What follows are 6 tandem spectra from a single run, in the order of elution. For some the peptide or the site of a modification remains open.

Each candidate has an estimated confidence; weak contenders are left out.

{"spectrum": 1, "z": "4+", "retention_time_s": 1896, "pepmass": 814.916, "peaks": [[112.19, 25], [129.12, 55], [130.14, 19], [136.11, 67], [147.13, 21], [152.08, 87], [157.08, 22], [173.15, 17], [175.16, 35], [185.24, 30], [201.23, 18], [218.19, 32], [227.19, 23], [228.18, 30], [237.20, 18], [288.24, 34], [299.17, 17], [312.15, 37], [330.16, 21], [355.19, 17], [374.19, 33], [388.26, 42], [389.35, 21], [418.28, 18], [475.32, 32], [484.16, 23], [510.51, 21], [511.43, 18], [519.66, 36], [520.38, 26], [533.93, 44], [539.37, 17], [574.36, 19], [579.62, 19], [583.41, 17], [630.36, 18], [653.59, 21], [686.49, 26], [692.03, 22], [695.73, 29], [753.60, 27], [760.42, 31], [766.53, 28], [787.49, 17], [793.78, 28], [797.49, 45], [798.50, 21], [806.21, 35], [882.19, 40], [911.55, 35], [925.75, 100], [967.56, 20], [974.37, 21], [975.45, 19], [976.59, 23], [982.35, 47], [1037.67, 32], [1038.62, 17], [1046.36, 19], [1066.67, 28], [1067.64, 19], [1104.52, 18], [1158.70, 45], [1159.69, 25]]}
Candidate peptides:
1. HVKVETTDGVVQLSGTVDSQAQSDRAESIAK with an M+1 precursor - leaning, 80%
2. HVKVETTDGVVQ(+0.98)LSGTVDSQAQSDRAESIAK - doubtful, 5%
Peak assignments under the best match: 147.13 -> y1 +K, 218.19 -> y2 +A, 418.28 -> y4 +SI, 976.59 -> y9, 1104.52 -> y10 +Q, 753.60 -> y14++, 882.19 -> y17++ +GTV, 925.75 -> y18++ +S, 982.35 -> y19++ +L, 1046.36 -> y20++ +Q, 237.20 -> b2 +HV, 967.56 -> b9, 484.16 -> b9++, 1066.67 -> b10 +V, 533.93 -> b10++, 583.41 -> b11++ +V, 129.12 -> y1-H2O, 1067.64 -> b10 isotope

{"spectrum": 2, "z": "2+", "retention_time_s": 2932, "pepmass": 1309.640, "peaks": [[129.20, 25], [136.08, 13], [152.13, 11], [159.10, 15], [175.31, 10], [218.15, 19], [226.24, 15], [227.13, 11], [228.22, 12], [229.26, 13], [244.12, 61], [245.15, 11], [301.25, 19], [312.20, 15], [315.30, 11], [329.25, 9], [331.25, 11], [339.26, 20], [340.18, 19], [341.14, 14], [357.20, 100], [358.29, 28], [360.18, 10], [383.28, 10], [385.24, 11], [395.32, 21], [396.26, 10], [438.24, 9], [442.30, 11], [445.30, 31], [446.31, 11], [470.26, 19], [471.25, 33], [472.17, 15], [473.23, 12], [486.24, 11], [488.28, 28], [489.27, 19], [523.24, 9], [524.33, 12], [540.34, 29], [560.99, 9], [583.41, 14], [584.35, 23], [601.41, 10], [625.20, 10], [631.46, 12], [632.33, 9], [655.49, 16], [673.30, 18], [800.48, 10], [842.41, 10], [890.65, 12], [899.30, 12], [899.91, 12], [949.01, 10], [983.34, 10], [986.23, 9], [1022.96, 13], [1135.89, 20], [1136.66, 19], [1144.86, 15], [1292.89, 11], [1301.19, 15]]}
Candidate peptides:
1. QDLMLAGVIC(+57.02)GNRYEEHWNLAK with an M+1 precursor - leaning, 80%
2. QDLMLAGVIC(+57.02)GNRYEEHWN(+0.98)LAK - doubtful, 5%
Peak assignments under the best match: 218.15 -> y2 +AK, 331.25 -> y3 +L, 445.30 -> y4 +N, 631.46 -> y5 +W, 244.12 -> b2 +QD, 357.20 -> b3 +L, 488.28 -> b4 +M, 601.41 -> b5 +L, 129.20 -> y1-H2O, 339.26 -> b3-H2O, 470.26 -> b4-H2O, 471.25 -> b4-NH3, 584.35 -> b5-NH3, 329.25 -> a3, 800.48 -> a8, 136.08 -> immonium Y, 159.10 -> immonium W, 358.29 -> b3 isotope, 446.31 -> y4 isotope

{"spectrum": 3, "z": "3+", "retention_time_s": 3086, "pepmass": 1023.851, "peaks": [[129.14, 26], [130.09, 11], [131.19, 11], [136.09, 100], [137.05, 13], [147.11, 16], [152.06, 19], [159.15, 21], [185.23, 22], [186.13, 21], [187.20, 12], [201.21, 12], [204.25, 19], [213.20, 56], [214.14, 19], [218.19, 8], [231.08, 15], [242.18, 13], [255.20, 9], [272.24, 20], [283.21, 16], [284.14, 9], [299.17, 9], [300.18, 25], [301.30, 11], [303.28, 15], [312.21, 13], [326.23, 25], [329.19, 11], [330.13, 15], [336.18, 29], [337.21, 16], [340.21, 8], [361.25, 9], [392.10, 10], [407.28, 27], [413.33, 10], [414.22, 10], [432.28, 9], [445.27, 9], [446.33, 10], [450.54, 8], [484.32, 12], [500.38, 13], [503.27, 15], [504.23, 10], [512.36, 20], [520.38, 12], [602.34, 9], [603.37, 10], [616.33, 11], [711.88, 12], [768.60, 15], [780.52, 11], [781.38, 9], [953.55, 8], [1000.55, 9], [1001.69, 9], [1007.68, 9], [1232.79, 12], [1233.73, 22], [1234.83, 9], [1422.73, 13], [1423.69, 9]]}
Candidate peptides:
1. GDYAVNVNYNVQNAGEKPLEISTFGQLK with an M+1 precursor - tentative, 55%
Peak assignments: 147.11 -> y1 +K, 445.27 -> y4 +GQL, 780.52 -> y7 +STF, 1232.79 -> y11, 336.18 -> b3 +GDY, 407.28 -> b4 +A, 129.14 -> y1-H2O, 242.18 -> y2-H2O, 602.34 -> b6-H2O, 603.37 -> b6-NH3, 136.09 -> immonium Y

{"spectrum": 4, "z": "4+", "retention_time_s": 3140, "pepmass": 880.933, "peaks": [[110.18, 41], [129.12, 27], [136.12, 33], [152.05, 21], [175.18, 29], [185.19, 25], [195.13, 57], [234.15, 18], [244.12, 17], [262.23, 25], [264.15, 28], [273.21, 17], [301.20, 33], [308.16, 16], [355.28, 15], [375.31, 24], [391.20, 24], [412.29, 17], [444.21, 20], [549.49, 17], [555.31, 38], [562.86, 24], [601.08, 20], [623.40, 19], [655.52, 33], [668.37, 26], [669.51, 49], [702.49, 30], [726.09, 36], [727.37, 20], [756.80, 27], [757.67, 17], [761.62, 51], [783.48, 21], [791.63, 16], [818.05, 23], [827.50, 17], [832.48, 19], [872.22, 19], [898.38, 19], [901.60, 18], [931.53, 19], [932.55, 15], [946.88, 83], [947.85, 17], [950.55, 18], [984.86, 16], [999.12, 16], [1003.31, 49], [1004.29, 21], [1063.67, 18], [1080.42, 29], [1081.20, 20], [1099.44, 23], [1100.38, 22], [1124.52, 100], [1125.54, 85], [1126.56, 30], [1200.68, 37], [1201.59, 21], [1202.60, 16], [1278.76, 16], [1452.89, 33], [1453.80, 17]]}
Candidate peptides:
1. AYTTLRDELHHLALQELPGHVPEDC(+57.02)FTAER with an M+2 precursor - leaning, 70%
2. AYTTLRDELHHLALQ(+0.98)ELPGHVPEDC(+57.02)FTAER with an M+1 precursor - doubtful, 30%
Peak assignments under the best match: 175.18 -> y1 +R, 375.31 -> y3 +AE, 623.40 -> y5 +FT, 783.48 -> y6 +C(+57.02), 898.38 -> y7 +D, 1124.52 -> y9 +PE, 562.86 -> y9++, 950.55 -> b8, 1063.67 -> b9 +L, 1200.68 -> b10 +H, 601.08 -> b10++, 726.09 -> b12++ +HL, 761.62 -> b13++ +A, 818.05 -> b14++ +L, 946.88 -> b16++ +QE, 1003.31 -> b17++ +L, 1080.42 -> b19++ +PG, 308.16 -> a3, 669.51 -> b11++ or b17+++, 110.18 -> immonium H, 136.12 -> immonium Y, 1125.54 -> y9 isotope, 1201.59 -> b10 isotope

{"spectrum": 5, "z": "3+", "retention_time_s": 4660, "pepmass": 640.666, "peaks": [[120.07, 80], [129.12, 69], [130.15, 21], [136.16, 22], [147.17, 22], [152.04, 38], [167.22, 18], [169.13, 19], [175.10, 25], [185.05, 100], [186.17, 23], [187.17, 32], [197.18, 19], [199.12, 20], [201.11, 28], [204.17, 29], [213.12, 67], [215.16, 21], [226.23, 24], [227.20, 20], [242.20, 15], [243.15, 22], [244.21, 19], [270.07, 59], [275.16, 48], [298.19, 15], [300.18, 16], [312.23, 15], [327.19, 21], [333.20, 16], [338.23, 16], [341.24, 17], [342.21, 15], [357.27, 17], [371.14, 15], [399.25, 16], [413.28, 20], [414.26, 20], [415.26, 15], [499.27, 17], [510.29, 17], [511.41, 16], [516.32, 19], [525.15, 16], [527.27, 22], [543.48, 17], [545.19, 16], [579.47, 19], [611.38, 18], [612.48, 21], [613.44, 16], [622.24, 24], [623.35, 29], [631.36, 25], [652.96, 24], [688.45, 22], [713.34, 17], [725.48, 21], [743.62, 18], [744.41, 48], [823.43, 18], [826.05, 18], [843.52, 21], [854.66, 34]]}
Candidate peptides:
1. (+26.02)-DAGFQAFADKVLDAAVAGK - fairly confident, 85%
Peak assignments: 147.17 -> y1 +K, 204.17 -> y2 +G, 275.16 -> y3 +A, 516.32 -> y6 +AAV, 631.36 -> y7 +D, 744.41 -> y8 +L, 843.52 -> y9 +V, 579.47 -> y12++ +ADK, 652.96 -> y13++ +F, 688.45 -> y14++ +A, 826.05 -> y16++ +FQ, 854.66 -> y17++ +G, 213.12 -> b2 +(+26.02)-DA, 270.07 -> b3 +G, 545.19 -> b5 +FQ, 823.43 -> b16++, 129.12 -> y1-H2O, 499.27 -> y6-NH3, 527.27 -> b5-H2O, 185.05 -> a2, 120.07 -> immonium F

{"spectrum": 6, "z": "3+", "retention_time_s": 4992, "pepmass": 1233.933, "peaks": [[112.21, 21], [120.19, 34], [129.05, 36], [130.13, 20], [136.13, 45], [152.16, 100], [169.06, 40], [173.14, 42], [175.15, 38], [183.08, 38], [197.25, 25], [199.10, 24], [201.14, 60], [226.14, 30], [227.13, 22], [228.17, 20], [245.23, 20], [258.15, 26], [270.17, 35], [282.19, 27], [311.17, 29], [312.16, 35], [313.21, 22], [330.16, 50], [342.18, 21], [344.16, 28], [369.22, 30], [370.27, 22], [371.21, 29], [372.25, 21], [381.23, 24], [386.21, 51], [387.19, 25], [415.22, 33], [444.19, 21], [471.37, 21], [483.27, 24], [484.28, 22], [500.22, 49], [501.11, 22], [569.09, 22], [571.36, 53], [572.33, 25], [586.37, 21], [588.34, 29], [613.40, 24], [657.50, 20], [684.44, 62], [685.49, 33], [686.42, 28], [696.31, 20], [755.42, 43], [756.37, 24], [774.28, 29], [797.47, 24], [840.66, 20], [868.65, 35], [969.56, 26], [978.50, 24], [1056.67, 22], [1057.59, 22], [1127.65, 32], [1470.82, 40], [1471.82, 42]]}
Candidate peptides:
1. GLC(+57.02)SAPLC(+57.02)AEILAAQMSDEPIPMDASTLAALNPNR with an M+2 precursor - fairly confident, 90%
Peak assignments: 175.15 -> y1 +R, 386.21 -> y3 +PN, 500.22 -> y4 +N, 613.40 -> y5 +L, 684.44 -> y6 +A, 755.42 -> y7 +A, 868.65 -> y8 +L, 969.56 -> y9 +T, 1056.67 -> y10 +S, 1127.65 -> y11 +A, 1470.82 -> y14 +PMD, 245.23 -> b5++, 586.37 -> b6 +P, 483.27 -> y4-NH3, 501.11 -> y4 isotope, 685.49 -> y6 isotope, 756.37 -> y7 isotope

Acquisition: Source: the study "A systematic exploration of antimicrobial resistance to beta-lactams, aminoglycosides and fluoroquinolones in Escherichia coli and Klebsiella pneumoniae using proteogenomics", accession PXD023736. The sample was obtained from Escherichia coli. Recorded for this sample: material: cell pellet; medium: Mueller-Hinton II broth; time: overnight culture. Digestion protease: trypsin. Peptides were fragmented with HCD and the spectra were recorded on Orbitrap Fusion Lumos. MS2 resolution: low (0.5 m/z tolerance).